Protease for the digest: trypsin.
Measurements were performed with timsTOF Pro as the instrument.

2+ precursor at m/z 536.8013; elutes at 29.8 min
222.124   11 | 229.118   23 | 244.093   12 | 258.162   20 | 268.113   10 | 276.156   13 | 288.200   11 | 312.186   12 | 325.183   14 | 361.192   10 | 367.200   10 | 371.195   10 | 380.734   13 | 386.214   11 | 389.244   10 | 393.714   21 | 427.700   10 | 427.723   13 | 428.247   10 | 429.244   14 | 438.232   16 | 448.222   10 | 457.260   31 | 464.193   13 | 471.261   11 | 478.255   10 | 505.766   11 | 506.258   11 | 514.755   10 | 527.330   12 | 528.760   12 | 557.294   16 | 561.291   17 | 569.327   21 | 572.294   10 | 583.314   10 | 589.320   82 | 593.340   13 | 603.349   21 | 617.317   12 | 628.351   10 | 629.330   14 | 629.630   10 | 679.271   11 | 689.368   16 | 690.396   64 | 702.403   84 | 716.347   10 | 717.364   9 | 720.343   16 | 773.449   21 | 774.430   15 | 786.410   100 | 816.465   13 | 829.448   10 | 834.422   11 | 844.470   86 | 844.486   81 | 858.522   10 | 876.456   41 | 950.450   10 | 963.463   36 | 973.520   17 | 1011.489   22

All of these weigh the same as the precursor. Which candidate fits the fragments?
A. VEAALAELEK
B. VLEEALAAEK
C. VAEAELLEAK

The answer is A, VEAALAELEK. Matches (b and y ions) = 9 for A, 2 for B and 4 for C.

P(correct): 99%
Identified fragments: y2 (276.156), y3 (389.244), y5 (589.320), y6 (702.403), y7 (773.449), y8 (844.470), y9 (973.520), b2 (229.118), b4 (371.195), y5-NH3 (572.294), y9-H2O^2 (478.255)